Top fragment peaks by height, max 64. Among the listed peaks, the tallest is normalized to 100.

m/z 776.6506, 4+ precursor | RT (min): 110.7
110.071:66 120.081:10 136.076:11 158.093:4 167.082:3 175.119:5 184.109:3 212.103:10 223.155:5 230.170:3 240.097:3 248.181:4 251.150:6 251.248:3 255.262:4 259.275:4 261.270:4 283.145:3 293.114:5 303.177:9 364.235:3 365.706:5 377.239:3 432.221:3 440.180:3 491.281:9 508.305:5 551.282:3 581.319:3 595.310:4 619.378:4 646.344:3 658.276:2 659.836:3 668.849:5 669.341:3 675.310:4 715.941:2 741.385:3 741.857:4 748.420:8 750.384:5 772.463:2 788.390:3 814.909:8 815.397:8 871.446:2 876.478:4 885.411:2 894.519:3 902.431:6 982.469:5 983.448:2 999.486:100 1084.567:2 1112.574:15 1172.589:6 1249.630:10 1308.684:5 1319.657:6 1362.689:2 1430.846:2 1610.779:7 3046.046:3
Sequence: FNK(+229.16)EQQNAFYEILHLPNLNEEQR (prob. 0.99)
Modifications: a TMT 6/10/11-plex tag on K3
Monoisotopic mass: 3102.5726 Da
Share of listed intensity explained: 81%
Backbone bonds with an ion: 17 of 22
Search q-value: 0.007
Source protein: Immunoglobulin G-binding protein A (spa, P38507)
Protein positions: 216-238
Organism: Staphylococcus aureus
Precursor neutral mass: 3102.573 Da
Order taken from the database: F1-K3, Q6-A8, N19-E20
Annotation:
110.071 imm. H
120.081 imm. F
136.076 imm. Y
158.093 y1-NH3
175.119 y1
184.109 internal-PN-CO
212.103 internal-PN
223.155 internal-LH-CO
230.170 whole tag
251.150 internal-LH
293.114 internal-YE
303.177 y2
364.235 internal-ILH
365.706 b4-H2O++
432.221 y3
440.180 internal-FYE
551.282 b7-NH3++
595.310 b8++
619.378 b3
658.276 y5-NH3
659.836 b9-H2O++
668.849 b9++
675.310 y5
741.385 b10-H2O++
741.857 b10-NH3++
748.420 b4
750.384 b10++
788.390 y6
814.909 b11++
871.446 b12++
876.478 b5
885.411 y7-NH3
902.431 y7
982.469 y8-NH3
999.486 y8
1112.574 y9
1172.589 b8-NH3
1249.630 y10
1319.657 b9-NH3
1610.779 b11-H2O

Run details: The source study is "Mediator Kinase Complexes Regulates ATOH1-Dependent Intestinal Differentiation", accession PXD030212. Derived from Mus musculus. Experimental condition: material: small intestinal organoids. Proteins were digested with trypsin. The mass spectrometer was Orbitrap Exploris 480.